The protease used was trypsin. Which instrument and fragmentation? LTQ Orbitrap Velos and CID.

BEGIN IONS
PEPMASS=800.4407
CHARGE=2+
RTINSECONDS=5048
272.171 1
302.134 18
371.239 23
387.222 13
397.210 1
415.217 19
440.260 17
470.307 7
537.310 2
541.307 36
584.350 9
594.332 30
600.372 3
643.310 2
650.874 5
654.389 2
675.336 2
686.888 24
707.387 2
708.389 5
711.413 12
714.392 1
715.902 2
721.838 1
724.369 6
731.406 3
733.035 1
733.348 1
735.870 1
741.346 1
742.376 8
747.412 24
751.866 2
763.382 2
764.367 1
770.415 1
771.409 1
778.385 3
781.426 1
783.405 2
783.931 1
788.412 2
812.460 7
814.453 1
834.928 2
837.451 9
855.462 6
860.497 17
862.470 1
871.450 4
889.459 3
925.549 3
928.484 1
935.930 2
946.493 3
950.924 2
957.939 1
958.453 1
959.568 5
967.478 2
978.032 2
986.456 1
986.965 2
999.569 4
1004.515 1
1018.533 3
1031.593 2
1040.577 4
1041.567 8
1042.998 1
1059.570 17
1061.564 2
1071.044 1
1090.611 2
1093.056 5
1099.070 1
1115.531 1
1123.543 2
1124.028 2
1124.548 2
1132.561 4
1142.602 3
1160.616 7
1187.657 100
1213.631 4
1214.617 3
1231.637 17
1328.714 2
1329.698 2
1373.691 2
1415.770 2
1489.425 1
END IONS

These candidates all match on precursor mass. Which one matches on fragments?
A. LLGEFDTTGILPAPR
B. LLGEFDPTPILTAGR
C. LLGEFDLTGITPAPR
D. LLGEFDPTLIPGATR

C

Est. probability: 0.99
Ions assigned: 272.171 = y2, 440.260 = y4, 541.307 = y5, 594.332 = y11^2, 654.389 = y6, 675.336 = b6, 711.413 = y7, 770.415 = b7-H2O, 788.412 = b7, 812.460 = y8, 871.450 = b8-H2O, 889.459 = b8, 925.549 = y9, 928.484 = b9-H2O, 946.493 = b9, 1040.577 = y10, 1041.567 = b10-H2O, 1059.570 = b10, 1142.602 = b11-H2O, 1160.616 = b11, 1187.657 = y11, 1328.714 = b13, 1373.691 = y13